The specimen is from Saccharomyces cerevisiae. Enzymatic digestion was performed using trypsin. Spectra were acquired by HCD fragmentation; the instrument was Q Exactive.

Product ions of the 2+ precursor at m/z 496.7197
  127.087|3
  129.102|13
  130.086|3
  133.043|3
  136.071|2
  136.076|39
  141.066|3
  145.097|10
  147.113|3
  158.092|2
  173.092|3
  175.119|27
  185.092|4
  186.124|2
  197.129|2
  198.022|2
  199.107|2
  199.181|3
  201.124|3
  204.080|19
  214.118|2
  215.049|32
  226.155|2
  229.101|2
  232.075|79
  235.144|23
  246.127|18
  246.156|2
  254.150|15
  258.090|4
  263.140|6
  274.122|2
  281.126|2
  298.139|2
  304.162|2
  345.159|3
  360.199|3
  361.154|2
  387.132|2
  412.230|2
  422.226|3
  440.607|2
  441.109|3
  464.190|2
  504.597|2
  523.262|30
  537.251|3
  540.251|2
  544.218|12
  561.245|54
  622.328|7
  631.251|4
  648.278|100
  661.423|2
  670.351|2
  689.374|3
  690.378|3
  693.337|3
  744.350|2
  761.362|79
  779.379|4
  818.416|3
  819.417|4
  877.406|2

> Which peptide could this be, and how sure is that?
* AC(cam)ISPC(cam)ER [0.99]

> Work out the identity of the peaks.
175.119 (y1); 304.162 (y2); 464.190 (y3); 561.245 (y4); 281.126 (y4²⁺); 648.278 (y5); 761.362 (y6); 232.075 (b2); 345.159 (b3); 158.092 (y1-NH3); 544.218 (y4-NH3); 631.251 (y5-NH3); 204.080 (a2); 185.092 (internal SP); 201.124 (internal IS); 246.127 (internal C(cam)I-CO); 258.090 (internal PC(cam)); 274.122 (internal C(cam)I); 361.154 (internal C(cam)IS); 387.132 (internal PC(cam)E); 133.043 (immonium C(cam))

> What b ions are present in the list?
b2 and b3.

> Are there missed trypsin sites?
No site was missed.

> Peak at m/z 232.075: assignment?
m/z: 232.075 | Ion: b2 | Description: the first 2 residues (AC), charge 1+

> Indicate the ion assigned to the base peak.
For m/z 648.278, the assignment is y5: the last 5 residues (SPCER), charge 1+.